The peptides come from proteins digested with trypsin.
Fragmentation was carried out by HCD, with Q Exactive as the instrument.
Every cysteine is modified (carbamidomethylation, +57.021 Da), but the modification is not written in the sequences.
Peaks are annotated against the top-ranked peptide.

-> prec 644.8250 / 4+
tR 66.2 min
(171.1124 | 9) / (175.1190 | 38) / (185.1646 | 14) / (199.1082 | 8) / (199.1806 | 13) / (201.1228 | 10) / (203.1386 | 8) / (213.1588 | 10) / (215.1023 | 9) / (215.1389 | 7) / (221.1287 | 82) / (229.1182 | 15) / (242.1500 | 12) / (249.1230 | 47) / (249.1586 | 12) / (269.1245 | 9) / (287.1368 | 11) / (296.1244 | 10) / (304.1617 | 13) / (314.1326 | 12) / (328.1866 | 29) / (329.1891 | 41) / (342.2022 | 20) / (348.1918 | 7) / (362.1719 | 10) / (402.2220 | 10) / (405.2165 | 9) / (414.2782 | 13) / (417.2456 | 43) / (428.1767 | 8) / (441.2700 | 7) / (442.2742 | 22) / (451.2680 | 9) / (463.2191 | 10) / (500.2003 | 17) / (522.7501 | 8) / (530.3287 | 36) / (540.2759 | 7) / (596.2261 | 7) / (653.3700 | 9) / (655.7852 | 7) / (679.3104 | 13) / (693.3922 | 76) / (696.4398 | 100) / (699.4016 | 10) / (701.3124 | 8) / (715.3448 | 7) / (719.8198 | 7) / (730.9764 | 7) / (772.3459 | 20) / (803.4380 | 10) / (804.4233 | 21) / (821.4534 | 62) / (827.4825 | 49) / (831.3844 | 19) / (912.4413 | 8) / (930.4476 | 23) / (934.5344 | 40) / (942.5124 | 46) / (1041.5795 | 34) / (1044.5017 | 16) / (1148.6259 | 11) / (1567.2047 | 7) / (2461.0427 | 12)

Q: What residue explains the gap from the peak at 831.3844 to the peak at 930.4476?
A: gap=99.0632; residue=valine (V); residue mass=99.0684

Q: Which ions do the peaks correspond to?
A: 175.1190 y1, 304.1617 y2, 417.2456 y3, 530.3287 y4, 693.3922 y5, 821.4534 y6, 934.5344 y7, 1148.6259 y9, 831.3844 b8, 930.4476 b9, 1044.5017 b11, 522.7501 b11++, 679.3104 b14++, 772.3459 b16++, 287.1368 y2-NH3, 803.4380 y6-H2O, 804.4233 y6-NH3, 402.2220 y6-H2O++, 171.1124 b3-NH3++, 912.4413 b9-H2O, 296.1244 internal PTD-H2O, 314.1326 internal PTD, 328.1866 internal DVL, 500.2003 internal PTDAD

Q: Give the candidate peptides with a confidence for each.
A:
#1 TKKDGDDAVGGPTDADVLQYILER (99%)